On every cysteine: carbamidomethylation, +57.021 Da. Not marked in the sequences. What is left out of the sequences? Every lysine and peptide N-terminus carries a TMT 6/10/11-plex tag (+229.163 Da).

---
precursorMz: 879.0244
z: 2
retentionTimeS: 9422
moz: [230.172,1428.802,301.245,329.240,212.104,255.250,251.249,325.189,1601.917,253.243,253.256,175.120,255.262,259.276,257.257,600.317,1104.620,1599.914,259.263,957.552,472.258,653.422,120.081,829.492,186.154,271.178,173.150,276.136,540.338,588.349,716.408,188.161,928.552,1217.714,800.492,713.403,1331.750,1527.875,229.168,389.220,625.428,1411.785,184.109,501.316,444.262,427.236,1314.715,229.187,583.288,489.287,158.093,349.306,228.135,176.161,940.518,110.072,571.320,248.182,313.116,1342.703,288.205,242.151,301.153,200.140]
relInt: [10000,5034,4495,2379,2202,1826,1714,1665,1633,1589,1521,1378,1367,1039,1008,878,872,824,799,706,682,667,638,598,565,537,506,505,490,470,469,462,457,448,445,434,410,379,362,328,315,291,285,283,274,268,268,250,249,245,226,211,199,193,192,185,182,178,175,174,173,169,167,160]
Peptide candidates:
- VPNLFQIQSGGVLR	0.99
Error: +8.2 ppm
Matched intensity: 63%
Bond coverage: 11 of 13
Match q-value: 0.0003
Protein match: Protocadherin Fat 4 (MGAL_10B063064, A0A8B6DLH2)
Measured neutral mass: 1756.034 Da
Labelled peaks:
- imm. F, 120.081
- y1-NH3, 158.093
- y1, 175.120
- tag ion, 230.172
- y2-NH3, 271.178
- y2, 288.205
- internal SGGV, 301.153
- a1, 301.245
- internal PNL, 325.189
- b1, 329.240
- internal LFQ, 389.220
- internal PNLF, 472.258
- y5, 501.316
- b3, 540.338
- y6-NH3, 571.320
- y6, 588.349
- internal PNLFQ, 600.317
- a4, 625.428
- b4, 653.422
- internal PNLFQI, 713.403
- y7, 716.408
- b5, 800.492
- y8, 829.492
- b6, 928.552
- y9-NH3, 940.518
- y9, 957.552
- y10, 1104.620
- y11, 1217.714
- y12-NH3, 1314.715
- y12, 1331.750
- y13-NH3, 1411.785
- y13, 1428.802

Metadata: Organism of origin: Mytilus galloprovincialis. The sample: material: oocytes; multiplexed conditions: seawater control, DMSO 1.5 M, ethylene glycol 1.5 M, each cryoprotectant with flash freezing or monitored slow freezing; fraction: 8. Enzyme used for proteolysis: trypsin. Instrument used: LTQ Orbitrap Elite.